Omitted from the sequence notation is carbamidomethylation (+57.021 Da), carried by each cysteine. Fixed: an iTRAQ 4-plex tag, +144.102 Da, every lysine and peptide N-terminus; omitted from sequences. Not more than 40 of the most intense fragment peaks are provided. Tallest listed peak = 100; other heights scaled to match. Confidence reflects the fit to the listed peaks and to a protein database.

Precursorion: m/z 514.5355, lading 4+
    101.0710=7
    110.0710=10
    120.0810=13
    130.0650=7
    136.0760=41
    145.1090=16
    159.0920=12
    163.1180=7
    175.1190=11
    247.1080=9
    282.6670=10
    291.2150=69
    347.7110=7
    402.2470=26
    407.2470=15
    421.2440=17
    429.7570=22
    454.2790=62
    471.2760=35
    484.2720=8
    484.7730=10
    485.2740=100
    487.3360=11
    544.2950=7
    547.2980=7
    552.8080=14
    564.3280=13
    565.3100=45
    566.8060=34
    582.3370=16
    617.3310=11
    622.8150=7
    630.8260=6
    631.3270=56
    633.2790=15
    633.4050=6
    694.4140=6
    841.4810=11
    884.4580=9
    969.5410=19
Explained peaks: 291.22 = y1 +K, 454.28 = y2 +Y, 582.34 = y3 +Q, 694.41 = b3 +KYN, 347.71 = b3++, 841.48 = b4 +F, 421.24 = b4++, 969.54 = b5 +Q, 485.27 = b5++, 566.81 = b6++ +Y, 631.33 = b7++ +E, 564.33 = y3-H2O, 565.31 = y3-NH3, 622.82 = b7-NH3++, 101.07 = imm Q, 120.08 = imm F, 136.08 = imm Y, 145.11 = intact tag
Possible sequences:
  KYNFQYELVQYK - firm, 99%
Chemical formula: C90[13C]9H147N20[15N]3O24; Theoretical neutral mass: 2054.1202 Da; Precursor mass error: -3.6 ppm; Explained intensity: 67%; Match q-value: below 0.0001; From protein: UDP-glucose:glycoprotein glucosyltransferase 1 (Uggt1, Q6P5E4); Location: 1309-1320; Observed mass: 2054.113 Da

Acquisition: The specimen is from Mus musculus. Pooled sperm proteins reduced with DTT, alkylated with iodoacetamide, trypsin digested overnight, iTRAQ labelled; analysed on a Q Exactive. Conditions of this sample: material: sperm; itraq mix: Cmtm4 knockout and wild type. Protein cleavage by trypsin. Spectrometer: Q Exactive.